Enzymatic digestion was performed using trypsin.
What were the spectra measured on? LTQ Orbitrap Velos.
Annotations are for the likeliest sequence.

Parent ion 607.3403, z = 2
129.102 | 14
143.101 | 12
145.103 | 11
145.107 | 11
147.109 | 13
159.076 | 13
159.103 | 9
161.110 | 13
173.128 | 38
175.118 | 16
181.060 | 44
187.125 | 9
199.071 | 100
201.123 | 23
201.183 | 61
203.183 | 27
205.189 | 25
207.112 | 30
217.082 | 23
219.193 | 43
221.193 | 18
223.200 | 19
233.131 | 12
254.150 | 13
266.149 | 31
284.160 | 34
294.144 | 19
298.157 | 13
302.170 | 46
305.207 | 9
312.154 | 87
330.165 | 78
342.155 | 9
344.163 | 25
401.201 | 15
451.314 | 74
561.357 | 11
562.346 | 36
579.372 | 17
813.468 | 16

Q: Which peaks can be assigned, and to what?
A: 451.314: y1+ +K(itraq8), 579.372: y2+ +Q, 813.468: y4+ +SF, 217.082: b2+ +(ac)-SS, 330.165: b3+ +L, 401.201: b4+ +A, 562.346: y2-NH3+, 199.071: b2-H2O+, 312.154: b3-H2O+, 302.170: a3+, 159.076: internal-AS, 173.128: internal-SL-CO, 201.123: internal-SL

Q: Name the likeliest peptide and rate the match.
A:
1) (ac)-SSLASFQK(itraq8) (0.99)

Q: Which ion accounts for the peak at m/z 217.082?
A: Peak at m/z 217.082, assigned b2+: the first 2 residues (SS), charge 1+.

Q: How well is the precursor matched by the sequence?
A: The m/z calculates to 607.3401, so the error is +0.3 ppm.

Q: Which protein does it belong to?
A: Proteasome activator PA28 C-terminal domain-containing protein (PHATRDRAFT_47887, B7G593), residues 2 to 9.

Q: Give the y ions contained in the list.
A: y1, y2 and y4.